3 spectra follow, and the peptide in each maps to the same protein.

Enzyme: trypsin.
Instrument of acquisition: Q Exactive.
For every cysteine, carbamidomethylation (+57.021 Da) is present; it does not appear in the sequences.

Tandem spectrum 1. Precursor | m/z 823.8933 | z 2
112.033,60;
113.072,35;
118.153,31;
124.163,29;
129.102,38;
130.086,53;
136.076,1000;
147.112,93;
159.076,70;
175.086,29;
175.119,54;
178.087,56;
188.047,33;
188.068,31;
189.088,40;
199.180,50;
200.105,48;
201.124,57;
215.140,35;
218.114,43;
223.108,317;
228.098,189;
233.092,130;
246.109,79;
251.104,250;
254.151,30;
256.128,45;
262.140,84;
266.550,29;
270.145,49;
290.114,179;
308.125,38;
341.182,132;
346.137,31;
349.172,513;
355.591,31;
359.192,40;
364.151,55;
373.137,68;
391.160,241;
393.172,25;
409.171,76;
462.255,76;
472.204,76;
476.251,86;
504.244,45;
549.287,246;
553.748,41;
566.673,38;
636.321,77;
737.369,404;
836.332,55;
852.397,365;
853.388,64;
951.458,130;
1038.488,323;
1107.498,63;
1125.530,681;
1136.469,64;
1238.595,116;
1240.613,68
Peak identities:
m/z 147.112: y1+ +K
m/z 262.140: y2+ +D
m/z 349.172: y3+ +S
m/z 462.255: y4+ +I
m/z 549.287: y5+ +S
m/z 636.321: y6+ +S
m/z 737.369: y7+ +T
m/z 852.397: y8+ +D
m/z 951.458: y9+ +V
m/z 1038.488: y10+ +S
m/z 1125.530: y11+ +S
m/z 1238.595: y12+ +L
m/z 251.104: b2+ +YS
m/z 308.125: b3+ +G
m/z 409.171: b4+ +T
m/z 129.102: y1-H2O+
m/z 130.086: y1-NH3+
m/z 1107.498: y11-H2O+
m/z 233.092: b2-H2O+
m/z 290.114: b3-H2O+
m/z 391.160: b4-H2O+
m/z 504.244: b5-H2O+
m/z 223.108: a2+
m/z 159.076: int(GT)
m/z 189.088: int(TS)
m/z 201.124: int(LS)
m/z 215.140: int(TL)
m/z 228.098: int(SGT-H2O)
m/z 246.109: int(SGT)
m/z 359.192: int(SGTL)
m/z 136.076: immonium Y
Peptide matches: {"YSGTLSSVDTSSISDK": "very high, 99%"}

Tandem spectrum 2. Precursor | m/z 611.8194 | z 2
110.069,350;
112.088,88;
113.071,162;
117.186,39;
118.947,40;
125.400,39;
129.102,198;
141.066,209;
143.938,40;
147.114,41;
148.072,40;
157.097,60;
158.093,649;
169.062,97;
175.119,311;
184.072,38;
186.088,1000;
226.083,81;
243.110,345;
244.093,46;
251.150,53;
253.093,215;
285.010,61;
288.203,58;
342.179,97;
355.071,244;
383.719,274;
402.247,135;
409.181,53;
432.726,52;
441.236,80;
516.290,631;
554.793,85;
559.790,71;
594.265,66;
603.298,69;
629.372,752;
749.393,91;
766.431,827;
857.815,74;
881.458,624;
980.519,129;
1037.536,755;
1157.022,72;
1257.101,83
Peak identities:
m/z 175.119: y1+ +R
m/z 288.203: y2+ +L
m/z 402.247: y3+ +N
m/z 516.290: y4+ +N
m/z 629.372: y5+ +I
m/z 766.431: y6+ +H
m/z 383.719: y6++
m/z 881.458: y7+ +D
m/z 441.236: y7++
m/z 980.519: y8+ +V
m/z 1037.536: y9+ +G
m/z 554.793: y10++ +A
m/z 186.088: b2+ +NA
m/z 243.110: b3+ +G
m/z 342.179: b4+ +V
m/z 594.265: b6+ +DH
m/z 749.393: y6-NH3+
m/z 432.726: y7-NH3++
m/z 169.062: b2-NH3+
m/z 226.083: b3-NH3+
m/z 158.093: a2+
m/z 603.298: parent-NH3++
m/z 129.102: int(GV-CO)
m/z 157.097: int(GV)
m/z 251.150: int(HI)
m/z 253.093: int(DH)
m/z 409.181: int(GVDH)
m/z 110.069: immonium H
m/z 112.088: immonium R-NH3
Peptide matches: {"NAGVDHINNLR": "very high, 99%"}

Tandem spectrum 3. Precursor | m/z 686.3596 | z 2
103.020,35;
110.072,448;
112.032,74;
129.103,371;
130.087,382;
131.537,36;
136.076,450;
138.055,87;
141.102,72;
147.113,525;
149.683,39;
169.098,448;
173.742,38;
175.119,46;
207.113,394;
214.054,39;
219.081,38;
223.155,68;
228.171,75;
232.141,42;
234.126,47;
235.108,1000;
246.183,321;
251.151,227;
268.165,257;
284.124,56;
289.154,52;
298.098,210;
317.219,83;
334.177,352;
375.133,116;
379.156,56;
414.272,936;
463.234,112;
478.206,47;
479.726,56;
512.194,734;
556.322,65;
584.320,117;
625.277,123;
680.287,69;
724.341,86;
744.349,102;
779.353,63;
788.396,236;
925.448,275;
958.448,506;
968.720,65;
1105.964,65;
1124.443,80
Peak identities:
m/z 147.113: y1+ +K
m/z 246.183: y2+ +V
m/z 317.219: y3+ +A
m/z 414.272: y4+ +P
m/z 788.396: y7+ +CVD
m/z 925.448: y8+ +H
m/z 463.234: y8++
m/z 235.108: b2+ +YA
m/z 334.177: b3+ +V
m/z 584.320: b5+ +IH
m/z 744.349: b6+ +C
m/z 958.448: b8+ +VD
m/z 479.726: b8++
m/z 129.103: y1-H2O+
m/z 130.087: y1-NH3+
m/z 228.171: y2-H2O+
m/z 207.113: a2+
m/z 556.322: a5+
m/z 141.102: int(PA-CO)
m/z 169.098: int(PA)
m/z 223.155: int(IH-CO)
m/z 251.151: int(IH)
m/z 268.165: int(PAV)
m/z 284.124: int(DPA)
m/z 298.098: int(HC)
m/z 375.133: int(CVD)
m/z 512.194: int(HCVD)
m/z 110.072: immonium H
m/z 136.076: immonium Y
Peptide matches: {"YAVIHCVDPAVK": "very high, 99%"}

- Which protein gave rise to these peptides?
  Antigen p83/100 (TPE_2735, S5ZR96, Treponema pedis).

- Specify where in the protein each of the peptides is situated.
  YAVIHCVDPAVK (77-88), NAGVDHINNLR (101-111), YSGTLSSVDTSSISDK (191-206).

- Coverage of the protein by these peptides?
  7% of the protein: 39 of 566 residues.